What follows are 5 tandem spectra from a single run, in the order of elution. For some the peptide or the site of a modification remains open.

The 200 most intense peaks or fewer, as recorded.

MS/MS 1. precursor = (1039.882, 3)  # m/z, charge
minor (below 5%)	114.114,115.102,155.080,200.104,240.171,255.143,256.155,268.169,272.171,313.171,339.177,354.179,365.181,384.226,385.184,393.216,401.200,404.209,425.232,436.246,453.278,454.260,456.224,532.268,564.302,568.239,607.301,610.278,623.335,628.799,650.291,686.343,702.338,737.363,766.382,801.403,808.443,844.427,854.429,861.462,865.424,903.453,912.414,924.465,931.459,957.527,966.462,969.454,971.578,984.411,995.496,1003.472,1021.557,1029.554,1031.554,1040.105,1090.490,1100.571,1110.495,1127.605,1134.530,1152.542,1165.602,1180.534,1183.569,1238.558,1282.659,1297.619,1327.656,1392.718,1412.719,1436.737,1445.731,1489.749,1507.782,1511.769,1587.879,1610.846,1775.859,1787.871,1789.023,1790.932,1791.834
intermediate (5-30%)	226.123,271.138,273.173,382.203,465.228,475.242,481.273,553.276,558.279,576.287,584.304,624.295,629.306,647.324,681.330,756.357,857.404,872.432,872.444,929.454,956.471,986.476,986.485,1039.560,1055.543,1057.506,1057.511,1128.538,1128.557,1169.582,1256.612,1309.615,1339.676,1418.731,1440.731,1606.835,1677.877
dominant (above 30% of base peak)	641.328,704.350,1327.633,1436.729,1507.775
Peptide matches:
1) [iTRAQ4plex]-QMATAGPAGGAAQALAVAPGINVVTDGPSGAPR (firm, 99%)
Share of listed intensity explained: 53% | Protein match: TonB-dependent receptor (DN052_10960, A0A2W1K2G1)
Peak labels:
ion	m/z
tag reporter	114.11
tag reporter	115.10
GP internal	155.08
y2-NH3	255.14
AAQ internal	271.14
y2	272.17
b1	273.17
PGIN internal	382.20
b2	404.21
b3	475.24
PGINV internal	481.27
b4-H2O	558.28
b4	576.29
y6	584.30
y7-H2O	623.34
y7-NH3	624.30
b5-H2O	629.31
y7	641.33
b5	647.32
b6-H2O	686.34
b6	704.35
y8	756.36
b7	801.40
b8-H2O	854.43
y9	857.40
b8	872.44
b9-NH3	912.41
b9	929.45
y10	956.47
b10-NH3	969.45
b10	986.49
y11	1055.54
b11	1057.51
b12	1128.56
y12-NH3	1152.54
y12	1169.58
b13	1256.61
y13	1282.66
b14-H2O	1309.62
b14	1327.66
y14	1339.68
y15-H2O	1418.73
y15	1436.74
b15	1440.73
y16-H2O	1489.75
y16	1507.78
b16	1511.77
y17	1606.84
b17	1610.85
y18	1677.88
y19	1790.93

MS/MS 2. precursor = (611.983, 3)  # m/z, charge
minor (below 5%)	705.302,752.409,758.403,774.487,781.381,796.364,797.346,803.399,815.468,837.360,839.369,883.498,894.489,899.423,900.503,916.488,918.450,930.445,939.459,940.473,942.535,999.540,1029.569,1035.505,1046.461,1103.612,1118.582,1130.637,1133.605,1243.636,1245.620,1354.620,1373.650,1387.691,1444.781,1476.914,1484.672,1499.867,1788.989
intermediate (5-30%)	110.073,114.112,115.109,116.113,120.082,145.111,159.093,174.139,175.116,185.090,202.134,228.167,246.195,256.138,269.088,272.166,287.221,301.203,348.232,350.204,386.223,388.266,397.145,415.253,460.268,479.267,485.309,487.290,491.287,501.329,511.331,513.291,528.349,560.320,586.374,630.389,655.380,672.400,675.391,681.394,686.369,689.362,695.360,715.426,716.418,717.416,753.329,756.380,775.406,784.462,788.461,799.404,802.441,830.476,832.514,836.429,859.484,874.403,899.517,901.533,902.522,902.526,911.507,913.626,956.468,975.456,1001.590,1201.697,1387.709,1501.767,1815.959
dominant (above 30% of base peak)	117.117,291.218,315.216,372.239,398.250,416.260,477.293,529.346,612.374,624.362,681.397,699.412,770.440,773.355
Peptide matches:
1) [iTRAQ4plex]-GITITSAATTC[Methylthio]FWK[iTRAQ4plex] (firm, 99%)
Share of listed intensity explained: 56% | Protein match: Elongation factor G (fusA, B5ELX6)
Peak labels:
ion	m/z
tag reporter	114.11
tag reporter	115.11
tag reporter	116.11
tag reporter	117.12
Imm-F	120.08
Imm-W	159.09
a1	174.14
b1	202.13
a2	287.22
y1	291.22
b2	315.22
a3	388.27
b3-H2O	398.25
b3	416.26
y2-NH3	460.27
y2	477.29
b4-H2O	511.33
b4	529.35
y3	624.36
b5	630.39
b6-H2O	699.41
b6	717.42
b7-H2O	770.44
y4	773.36
b7	788.46
b8	859.48
y5	874.40
b9-H2O	942.54
y6	975.46

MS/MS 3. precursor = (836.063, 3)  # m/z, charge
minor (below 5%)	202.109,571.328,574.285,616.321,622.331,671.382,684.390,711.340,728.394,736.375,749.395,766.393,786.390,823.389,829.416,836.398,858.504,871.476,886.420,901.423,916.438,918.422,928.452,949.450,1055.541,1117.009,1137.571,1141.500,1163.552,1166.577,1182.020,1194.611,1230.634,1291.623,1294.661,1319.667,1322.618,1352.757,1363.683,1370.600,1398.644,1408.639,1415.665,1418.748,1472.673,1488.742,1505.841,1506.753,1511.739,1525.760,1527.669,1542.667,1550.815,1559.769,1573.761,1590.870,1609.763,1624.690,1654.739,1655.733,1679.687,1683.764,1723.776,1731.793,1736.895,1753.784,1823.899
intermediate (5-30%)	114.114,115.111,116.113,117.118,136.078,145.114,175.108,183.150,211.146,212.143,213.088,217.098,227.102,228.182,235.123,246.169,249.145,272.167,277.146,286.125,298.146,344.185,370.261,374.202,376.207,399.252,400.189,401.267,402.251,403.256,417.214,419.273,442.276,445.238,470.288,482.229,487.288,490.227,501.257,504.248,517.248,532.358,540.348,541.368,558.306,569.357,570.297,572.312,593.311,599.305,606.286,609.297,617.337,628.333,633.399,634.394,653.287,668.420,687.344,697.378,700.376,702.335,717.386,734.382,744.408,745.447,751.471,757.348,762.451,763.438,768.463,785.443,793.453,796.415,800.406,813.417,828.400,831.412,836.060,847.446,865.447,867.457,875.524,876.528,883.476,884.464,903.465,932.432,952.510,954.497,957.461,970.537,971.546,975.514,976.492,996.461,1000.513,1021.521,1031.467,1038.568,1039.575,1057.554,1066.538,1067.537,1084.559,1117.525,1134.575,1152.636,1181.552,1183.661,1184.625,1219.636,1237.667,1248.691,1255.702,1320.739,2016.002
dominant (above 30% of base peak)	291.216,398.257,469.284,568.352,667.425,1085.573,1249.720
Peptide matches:
1) [iTRAQ4plex]-ETDYIVRDGEVC[Methylthio]IVDEFTGR (tentative, 60%)
Peak labels:
ion	m/z
tag reporter	114.11
tag reporter	115.11
tag reporter	116.11
tag reporter	117.12
Imm-Y	136.08
b3	490.23
y5	609.30
b4	653.29
y7	823.39
parent^3+	836.06
parent^3+ 13C	836.40
b6-H2O	847.45
b6	865.45
b15^2+	949.45
y19^2+	1117.01
b10	1322.62
y12	1370.60
y14-NH3	1624.69
b13	1683.76
y15-NH3	1723.78

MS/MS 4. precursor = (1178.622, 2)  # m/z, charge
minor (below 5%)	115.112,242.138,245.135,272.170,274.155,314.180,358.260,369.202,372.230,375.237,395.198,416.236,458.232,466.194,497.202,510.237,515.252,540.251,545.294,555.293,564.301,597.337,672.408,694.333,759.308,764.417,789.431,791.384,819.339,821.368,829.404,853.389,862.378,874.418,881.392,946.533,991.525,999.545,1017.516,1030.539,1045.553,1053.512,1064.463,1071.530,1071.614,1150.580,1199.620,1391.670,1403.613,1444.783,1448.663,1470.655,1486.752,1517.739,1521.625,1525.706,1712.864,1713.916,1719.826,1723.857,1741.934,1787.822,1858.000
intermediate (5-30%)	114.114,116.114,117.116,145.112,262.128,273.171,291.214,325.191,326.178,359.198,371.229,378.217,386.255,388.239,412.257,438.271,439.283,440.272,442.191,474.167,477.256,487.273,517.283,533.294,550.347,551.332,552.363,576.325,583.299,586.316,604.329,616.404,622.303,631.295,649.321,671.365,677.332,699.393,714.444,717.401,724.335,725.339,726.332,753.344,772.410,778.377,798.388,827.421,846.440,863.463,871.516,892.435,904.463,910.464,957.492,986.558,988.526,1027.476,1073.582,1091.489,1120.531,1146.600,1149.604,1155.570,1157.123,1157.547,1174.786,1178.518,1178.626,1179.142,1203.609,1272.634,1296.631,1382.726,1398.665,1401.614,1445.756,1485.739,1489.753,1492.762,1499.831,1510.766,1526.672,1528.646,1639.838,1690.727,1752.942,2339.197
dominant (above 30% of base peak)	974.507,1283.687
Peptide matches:
1) [iTRAQ4plex]-QIMSLEQVPAEDAALQILSR (firm, 99%)
Share of listed intensity explained: 35% | Protein match: DNA polymerase III subunit gamma/tau (dnaX, A0A2W1JZR4)
Peak labels:
ion	m/z
tag reporter	114.11
tag reporter	115.11
tag reporter	116.11
tag reporter	117.12
b1	273.17
a2	358.26
y3	375.24
b2	386.26
b3	517.28
a4	576.33
b4-H2O	586.32
b4	604.33
b5-H2O	699.39
b5	717.40
b6	846.44
y8	871.52
b7-NH3	957.49
b7	974.51
y9	986.56
b8	1073.58
parent^2+	1178.63
y12	1283.69
b12	1485.74
b12 13C	1486.75
y15	1639.84
b15-NH3	1723.86
y16	1752.94

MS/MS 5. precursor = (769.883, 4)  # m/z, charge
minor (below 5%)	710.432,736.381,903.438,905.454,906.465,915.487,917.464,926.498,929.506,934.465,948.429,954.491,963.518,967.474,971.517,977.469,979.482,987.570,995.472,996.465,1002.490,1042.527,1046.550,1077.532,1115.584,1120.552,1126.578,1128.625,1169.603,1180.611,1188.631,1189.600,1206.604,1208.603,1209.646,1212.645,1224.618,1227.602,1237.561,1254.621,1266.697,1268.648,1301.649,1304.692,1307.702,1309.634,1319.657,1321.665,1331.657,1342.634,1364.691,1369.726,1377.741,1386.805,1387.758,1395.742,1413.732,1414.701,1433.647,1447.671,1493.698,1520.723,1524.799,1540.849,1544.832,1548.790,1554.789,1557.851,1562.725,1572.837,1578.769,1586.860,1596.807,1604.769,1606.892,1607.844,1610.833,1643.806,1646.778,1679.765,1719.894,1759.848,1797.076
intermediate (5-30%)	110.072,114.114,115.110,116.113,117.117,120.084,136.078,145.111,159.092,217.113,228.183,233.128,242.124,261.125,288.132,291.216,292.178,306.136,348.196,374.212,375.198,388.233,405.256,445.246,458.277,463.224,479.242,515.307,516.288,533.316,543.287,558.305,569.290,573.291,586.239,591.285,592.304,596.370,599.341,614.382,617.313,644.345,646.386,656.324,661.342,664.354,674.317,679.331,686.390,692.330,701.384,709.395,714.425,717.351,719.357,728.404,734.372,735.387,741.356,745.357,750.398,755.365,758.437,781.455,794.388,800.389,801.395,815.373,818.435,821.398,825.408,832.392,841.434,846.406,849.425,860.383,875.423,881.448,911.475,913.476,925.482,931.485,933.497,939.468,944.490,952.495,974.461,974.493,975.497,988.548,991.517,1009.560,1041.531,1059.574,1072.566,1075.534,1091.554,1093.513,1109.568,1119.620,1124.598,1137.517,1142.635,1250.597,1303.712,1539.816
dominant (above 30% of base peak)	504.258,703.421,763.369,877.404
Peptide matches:
1) [iTRAQ4plex]-FPDSTANPYLAFSAM[Oxidation]LMAGLDGIQNK[iTRAQ4plex] (fair, 75%)
2) [iTRAQ4plex]-FPDSTANPYLAFSAMLM[Oxidation]AGLDGIQNK[iTRAQ4plex] (speculative, 25%)
Protein match: Glutamine synthetase (glnA, P07804)
Peak labels (top candidate):
ion	m/z
tag reporter	114.11
tag reporter	115.11
tag reporter	116.11
tag reporter	117.12
Imm-F	120.08
Imm-Y	136.08
M[Oxidation]L-CO internal	233.13
M[Oxidation]L internal	261.13
y1	291.22
b1	292.18
y2-NH3	388.23
y2	405.26
b3	504.26
y3-NH3	516.29
y3	533.32
PDSTAN internal	586.24
b4	591.29
y4	646.39
b5-H2O	674.32
y5-NH3	686.39
b5	692.33
y5	703.42
y12-NH3^2+	717.35
b6-H2O	745.36
b6	763.37
y6	818.44
b7-NH3	860.38
b7	877.40
y16-NH3^2+	905.45
y8-NH3	971.52
b8	974.46
y8	988.55
y9	1059.57
y19-H2O^2+	1091.55
b9	1137.52
b10	1250.60
y11	1303.71
b11	1321.67

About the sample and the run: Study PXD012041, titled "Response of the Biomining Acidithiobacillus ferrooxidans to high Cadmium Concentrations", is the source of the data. This sample is of Acidithiobacillus ferrooxidans ATCC 53993 origin. Sample details: strain: ATCC 53993; material: cells; itraq mix: control (114), adapted to 100 mM CdSO4 (115), 60 min shock in 75 mM CdSO4 (116). The sample was digested using trypsin. Data acquired on TripleTOF 5600.